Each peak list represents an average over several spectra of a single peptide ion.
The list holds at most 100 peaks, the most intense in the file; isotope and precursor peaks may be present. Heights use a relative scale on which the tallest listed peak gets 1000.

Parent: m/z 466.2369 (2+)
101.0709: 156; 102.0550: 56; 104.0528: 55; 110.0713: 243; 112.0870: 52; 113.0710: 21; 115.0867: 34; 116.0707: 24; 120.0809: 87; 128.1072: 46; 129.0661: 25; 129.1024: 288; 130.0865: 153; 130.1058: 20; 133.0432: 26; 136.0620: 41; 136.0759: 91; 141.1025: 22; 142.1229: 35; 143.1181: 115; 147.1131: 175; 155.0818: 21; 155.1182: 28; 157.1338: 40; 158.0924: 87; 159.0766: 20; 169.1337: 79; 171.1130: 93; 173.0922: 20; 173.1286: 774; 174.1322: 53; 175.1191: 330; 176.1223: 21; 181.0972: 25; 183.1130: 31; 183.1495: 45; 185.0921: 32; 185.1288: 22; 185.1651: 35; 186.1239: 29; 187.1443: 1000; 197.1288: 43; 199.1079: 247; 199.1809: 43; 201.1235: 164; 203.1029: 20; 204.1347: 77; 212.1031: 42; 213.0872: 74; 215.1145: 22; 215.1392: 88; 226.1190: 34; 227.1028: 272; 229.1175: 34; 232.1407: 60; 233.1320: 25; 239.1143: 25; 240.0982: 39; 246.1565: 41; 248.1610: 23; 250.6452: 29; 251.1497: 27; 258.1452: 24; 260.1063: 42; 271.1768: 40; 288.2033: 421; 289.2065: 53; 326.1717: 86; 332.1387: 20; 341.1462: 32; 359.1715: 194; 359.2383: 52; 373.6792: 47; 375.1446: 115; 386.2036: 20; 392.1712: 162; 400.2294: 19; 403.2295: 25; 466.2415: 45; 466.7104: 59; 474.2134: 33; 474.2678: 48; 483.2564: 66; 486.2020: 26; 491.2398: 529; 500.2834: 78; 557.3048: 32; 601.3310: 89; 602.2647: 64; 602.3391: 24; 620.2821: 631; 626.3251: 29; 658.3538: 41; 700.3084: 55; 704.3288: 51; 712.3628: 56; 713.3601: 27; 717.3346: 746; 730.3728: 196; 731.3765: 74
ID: TLPEVC[Carbamidomethyl]GR - secure, 99%
Mods: carbamidomethylation on C6
Matched intensity: 49%
Bonds covered: 6 of 7
From protein: Glutamate synthase [NADPH] small chain (gltD, P09832)
Taxon: Escherichia coli
Explained peaks:
mz,ion
175.1191,y1
232.1407,y2
392.1712,y3
491.2398,y4
620.2821,y5
717.3346,y6
359.1715,y6++
215.1392,b2
158.0924,y1-NH3
215.1145,y2-NH3
375.1446,y3-NH3
474.2134,y4-NH3
197.1288,b2-H2O
187.1443,a2
466.2415,parent++
199.1079,int(PE-CO)
201.1235,int(EV-CO)
227.1028,int(PE)
229.1175,int(EV)
260.1063,int(VC[Carbamidomethyl])
326.1717,int(PEV)
486.2020,int(PEVC[Carbamidomethyl])
102.0550,Imm-E
112.0870,Imm-R-NH3
133.0432,Imm-C(cam)
176.1223,y1 isotope

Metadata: Taxon: Escherichia coli. Frag. method: HCD.